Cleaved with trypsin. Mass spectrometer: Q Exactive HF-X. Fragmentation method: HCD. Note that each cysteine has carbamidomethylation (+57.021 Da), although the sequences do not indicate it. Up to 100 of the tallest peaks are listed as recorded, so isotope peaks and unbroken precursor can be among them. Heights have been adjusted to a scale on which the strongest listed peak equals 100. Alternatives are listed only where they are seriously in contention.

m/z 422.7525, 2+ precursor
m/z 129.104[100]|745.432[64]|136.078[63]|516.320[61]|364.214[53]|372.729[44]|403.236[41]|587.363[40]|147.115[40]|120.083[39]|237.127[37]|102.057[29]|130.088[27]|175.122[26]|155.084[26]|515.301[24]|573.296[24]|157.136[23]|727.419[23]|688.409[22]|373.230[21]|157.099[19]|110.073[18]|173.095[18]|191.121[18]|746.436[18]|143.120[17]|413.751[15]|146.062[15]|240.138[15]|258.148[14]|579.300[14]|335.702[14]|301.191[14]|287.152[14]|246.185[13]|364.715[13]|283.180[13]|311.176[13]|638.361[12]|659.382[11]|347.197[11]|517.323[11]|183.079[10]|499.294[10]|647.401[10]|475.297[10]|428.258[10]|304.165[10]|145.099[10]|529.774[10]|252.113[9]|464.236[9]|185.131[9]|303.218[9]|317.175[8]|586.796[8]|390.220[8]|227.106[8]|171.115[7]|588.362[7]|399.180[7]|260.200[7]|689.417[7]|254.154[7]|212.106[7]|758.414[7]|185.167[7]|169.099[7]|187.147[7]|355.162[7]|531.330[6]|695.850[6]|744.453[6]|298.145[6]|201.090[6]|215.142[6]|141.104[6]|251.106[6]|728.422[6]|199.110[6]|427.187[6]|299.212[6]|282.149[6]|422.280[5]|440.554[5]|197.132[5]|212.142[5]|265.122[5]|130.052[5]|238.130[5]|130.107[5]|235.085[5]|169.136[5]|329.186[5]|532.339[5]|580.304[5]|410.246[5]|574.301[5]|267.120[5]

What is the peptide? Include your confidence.
VGTAIVER - 99%

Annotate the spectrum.
102.057 [imm. E]; 129.104 [a2]; 130.107 [a2+i]; 157.099 [b2]; 175.122 [y1]; 240.138 [b3-H2O]; 258.148 [b3]; 301.191 [a4]; 304.165 [y2]; 311.176 [b4-H2O]; 329.186 [b4]; 335.702 [y6-H2O²⁺]; 364.214 [y7-H2O²⁺]; 364.715 [y7-H2O²⁺+i]; 403.236 [y3]; 413.751 [precursor-H2O²⁺]; 499.294 [y4-NH3]; 516.320 [y4]; 517.323 [y4+i]; 587.363 [y5]; 588.362 [y5+i]; 688.409 [y6]; 689.417 [y6+i]; 727.419 [y7-H2O]; 728.422 [y7-H2O+i]; 745.432 [y7]; 746.436 [y7+i]

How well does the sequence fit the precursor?
The computed m/z is 422.7480; the error is therefore +10.7 ppm.

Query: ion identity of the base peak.
m/z 129.104 is due to a2, that is, the first 2 residues (VG), charge 1+, minus CO.